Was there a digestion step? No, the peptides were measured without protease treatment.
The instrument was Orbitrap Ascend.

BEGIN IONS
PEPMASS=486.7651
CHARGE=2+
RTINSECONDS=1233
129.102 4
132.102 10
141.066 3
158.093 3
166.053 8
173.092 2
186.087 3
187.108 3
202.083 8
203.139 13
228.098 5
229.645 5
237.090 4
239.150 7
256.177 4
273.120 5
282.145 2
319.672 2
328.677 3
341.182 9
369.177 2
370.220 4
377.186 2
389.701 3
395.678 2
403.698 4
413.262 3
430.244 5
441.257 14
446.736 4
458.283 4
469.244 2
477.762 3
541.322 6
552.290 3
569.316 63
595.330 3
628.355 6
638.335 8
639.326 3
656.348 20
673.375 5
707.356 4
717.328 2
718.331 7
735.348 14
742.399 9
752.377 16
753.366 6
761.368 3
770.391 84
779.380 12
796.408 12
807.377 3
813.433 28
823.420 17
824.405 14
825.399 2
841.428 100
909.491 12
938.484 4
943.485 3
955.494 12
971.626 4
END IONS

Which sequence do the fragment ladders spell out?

Precursor at m/z 486.7651 and 2+, hence neutral mass 971.516 Da.

With a proton (1.007) as the starting point, the b ladder from the N-terminus reads:
b2 256.177: +255.170 = possibly R + V (order not shown)
b3 370.220: +114.043 = N
b4 441.257: +71.037 = A
b5 569.316: +128.059 = Q
b6 656.348: +87.032 = S
b7 770.391: +114.043 = N
b8 841.428: +71.037 = A
Taking water and the last b ion from MH+ leaves 113.08 = L/I

Combined: <gap 255.170>NAQSNAL. These steps give only the mass of each gap. Read L as L or I.

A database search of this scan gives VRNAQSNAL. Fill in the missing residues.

255.170: VR, 255.170 by calculation
The whole peptide comes to 971.515 Da, against 971.516 measured.

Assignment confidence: very high, 99%
Fragment matches: b8 (841.428), b7 (770.391), b5 (569.316), a8 (813.433), b6 (656.348), b8-18 (823.420), b7-18 (752.377), b4 (441.257), b8-17 (824.405), y2 (203.139), y1 (132.102), a7 (742.399), SN internal (202.083), b6-18 (638.335), b2-17 (239.150), a6 (628.355), b7-17 (753.366), a5 (541.322), SNA internal (273.120), b2 (256.177), b3 (370.220), NA internal (186.087), a4 (413.262), NA-28 internal (158.093), b6^2 (328.677), b6-17 (639.326), prec-18^2 (477.762), b5-17 (552.290), b7-17^2 (377.186), b6-18^2 (319.672)